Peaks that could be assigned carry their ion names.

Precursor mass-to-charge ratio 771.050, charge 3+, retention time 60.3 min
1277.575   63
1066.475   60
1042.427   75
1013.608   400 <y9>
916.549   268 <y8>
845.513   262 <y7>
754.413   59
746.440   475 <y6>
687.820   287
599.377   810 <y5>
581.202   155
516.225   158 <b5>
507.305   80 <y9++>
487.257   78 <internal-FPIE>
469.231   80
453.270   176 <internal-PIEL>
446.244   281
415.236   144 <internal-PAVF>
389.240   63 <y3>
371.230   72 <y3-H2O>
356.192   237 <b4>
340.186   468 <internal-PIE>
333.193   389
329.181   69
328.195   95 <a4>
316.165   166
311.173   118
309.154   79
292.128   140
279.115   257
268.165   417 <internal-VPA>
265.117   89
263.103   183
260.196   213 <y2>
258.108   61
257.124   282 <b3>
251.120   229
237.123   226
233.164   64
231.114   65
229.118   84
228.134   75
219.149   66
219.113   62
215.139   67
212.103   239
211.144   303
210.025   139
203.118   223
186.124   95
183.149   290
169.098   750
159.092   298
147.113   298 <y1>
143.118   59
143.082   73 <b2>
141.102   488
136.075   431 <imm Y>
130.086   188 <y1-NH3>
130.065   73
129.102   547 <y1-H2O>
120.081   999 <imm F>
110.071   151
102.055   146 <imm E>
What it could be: {"AANVC[+57.0215]YQ[+0.9840]EFDVPAVFPIELK": 0.90, "AANVC[+57.0215]YQEFDVPAVFPIELK isolated at M+1": 0.10}
The extra dalton could be deamidation or an isotope peak.
Mods: carbamidomethylation on C5 and deamidation on Q7 | Explained intensity: 53% | Bonds covered: 12 of 19 | From protein: SET domain-containing protein 9 (SETD9, Q8NE22) | Protein positions: 238-257 | Measured neutral mass: 2310.128 Da

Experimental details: The origin of the sample is Homo sapiens. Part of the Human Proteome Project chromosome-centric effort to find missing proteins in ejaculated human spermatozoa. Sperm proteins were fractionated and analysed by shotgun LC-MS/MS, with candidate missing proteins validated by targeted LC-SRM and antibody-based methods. Sample conditions: material: ejaculated spermatozoa. Peptides were generated by digestion with trypsin. Which fragmentation method? HCD.